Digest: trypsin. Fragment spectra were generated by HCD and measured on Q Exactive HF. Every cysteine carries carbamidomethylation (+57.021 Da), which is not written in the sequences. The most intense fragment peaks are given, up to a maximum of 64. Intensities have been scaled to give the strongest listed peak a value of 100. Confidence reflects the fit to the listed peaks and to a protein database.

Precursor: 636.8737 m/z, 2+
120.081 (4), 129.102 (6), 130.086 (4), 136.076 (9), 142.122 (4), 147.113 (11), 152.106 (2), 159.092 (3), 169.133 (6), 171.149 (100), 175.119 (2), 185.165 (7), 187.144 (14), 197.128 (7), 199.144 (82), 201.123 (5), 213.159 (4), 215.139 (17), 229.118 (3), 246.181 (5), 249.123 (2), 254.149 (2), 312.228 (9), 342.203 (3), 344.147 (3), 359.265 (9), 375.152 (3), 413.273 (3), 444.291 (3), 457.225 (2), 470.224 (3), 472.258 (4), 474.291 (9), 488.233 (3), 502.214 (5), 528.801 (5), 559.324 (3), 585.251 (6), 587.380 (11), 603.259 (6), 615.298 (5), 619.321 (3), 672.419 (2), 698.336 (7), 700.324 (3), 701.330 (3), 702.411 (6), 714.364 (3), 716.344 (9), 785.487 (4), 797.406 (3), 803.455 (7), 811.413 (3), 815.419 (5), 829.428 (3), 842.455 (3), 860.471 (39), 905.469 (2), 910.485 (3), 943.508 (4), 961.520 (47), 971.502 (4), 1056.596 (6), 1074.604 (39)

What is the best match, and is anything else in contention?
* VVLTGTDLDLVK [near certain]

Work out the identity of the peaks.
y1-18	129.10
y1-17	130.09
y1	147.11
a2	171.15
VL-28 internal	185.17
LT-28 internal	187.14
LT-18 internal	197.13
b2	199.14
DL-28 internal	201.12
VL internal	213.16
LT internal	215.14
DL internal	229.12
y2	246.18
b3	312.23
LDL internal	342.20
DLD internal	344.15
y3	359.27
TGTD internal	375.15
b4	413.27
DLDL internal	457.23
y9-18^2	472.26
y4	474.29
y10-18^2	528.80
y5	587.38
y7	803.46
y8-18	842.46
y8	860.47
y9-18	943.51
y9	961.52
y10-18	1056.60
y10	1074.60

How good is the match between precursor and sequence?
m/z (calc) = 636.8741; error = -0.6 ppm.

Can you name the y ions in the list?
y1, y2, y3, y4, y5, y7, y8, y9 and y10.

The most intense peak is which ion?
m/z 171.149, ion a2, the first 2 residues (VV), charge 1+, minus CO.

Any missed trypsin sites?
Zero.